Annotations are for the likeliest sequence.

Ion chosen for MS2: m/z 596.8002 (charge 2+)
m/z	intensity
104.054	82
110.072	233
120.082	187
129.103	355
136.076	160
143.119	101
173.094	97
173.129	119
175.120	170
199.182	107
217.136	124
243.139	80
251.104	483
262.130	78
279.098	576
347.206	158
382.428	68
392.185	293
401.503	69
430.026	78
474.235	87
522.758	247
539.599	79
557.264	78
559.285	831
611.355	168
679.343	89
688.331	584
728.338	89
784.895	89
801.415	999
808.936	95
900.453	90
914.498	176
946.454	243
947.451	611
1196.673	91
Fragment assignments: {"175.120": "y1 +R", "347.206": "y3 +AT", "559.285": "y5 +PD", "688.331": "y6 +E", "801.415": "y7 +I", "914.498": "y8 +I", "279.098": "b2 +DY", "392.185": "b3 +I", "251.104": "a2", "173.094": "internal AT", "136.076": "immonium Y"}
Likeliest peptide: DYIIEPDATR
Estimated confidence: firm
Modifications: none
Explained intensity: 55%
Bonds covered: 6 of 9
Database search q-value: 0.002
Precursor neutral mass: 1191.586 Da
Stretches of unproven order: D1-Y2, P6-D7, A8-T9

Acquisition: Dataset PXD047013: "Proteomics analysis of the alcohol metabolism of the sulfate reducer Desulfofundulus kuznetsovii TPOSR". Derived from Desulfofundulus sp. TPOSR. Recorded for this sample: strain: TPOSR (DSM 110707); genome: GCF_011393055.1; material: cells; treatment: methanol (20 mM) as electron donor; time: mid-exponential phase. Peptides were generated by digestion with trypsin. Data were collected with HCD fragmentation on Orbitrap Exploris 480.